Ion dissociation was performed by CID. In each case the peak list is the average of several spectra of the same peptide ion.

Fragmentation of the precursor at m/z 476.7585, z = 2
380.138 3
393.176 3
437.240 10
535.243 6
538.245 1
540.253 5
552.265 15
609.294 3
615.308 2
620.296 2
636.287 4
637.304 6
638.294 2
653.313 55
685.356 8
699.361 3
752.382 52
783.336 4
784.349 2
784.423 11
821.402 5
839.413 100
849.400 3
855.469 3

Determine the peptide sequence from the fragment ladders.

The neutral mass is 951.502 Da for the 2+ precursor at m/z 476.7585.

The y series is read from the C-terminus and starts from water plus a proton (19.018):
y? 437.240: +418.222 = a gap of unknown composition
y? 552.265: +115.025 = D
y? 653.313: +101.048 = T
y? 752.382: +99.069 = V
y? 839.413: +87.031 = S
MH+ minus the last y ion: 113.10 = L/I

So far the sequence reads LSVTD[418.222], with masses in place of the unread parts. Each L may be isoleucine.

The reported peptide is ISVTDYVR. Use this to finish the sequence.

YVR accounts for the 418.222 gap (calc. 418.233).
Whole peptide: calculated 951.503 Da, measured 951.502.

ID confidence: 99%
Labelled peaks: 839.41: y7; 653.31: y5; 752.38: y6; 552.27: y4; 437.24: y3; 535.24: y4-NH3; 821.40: y7-H2O; 636.29: y5-NH3; 380.14: int(TDY)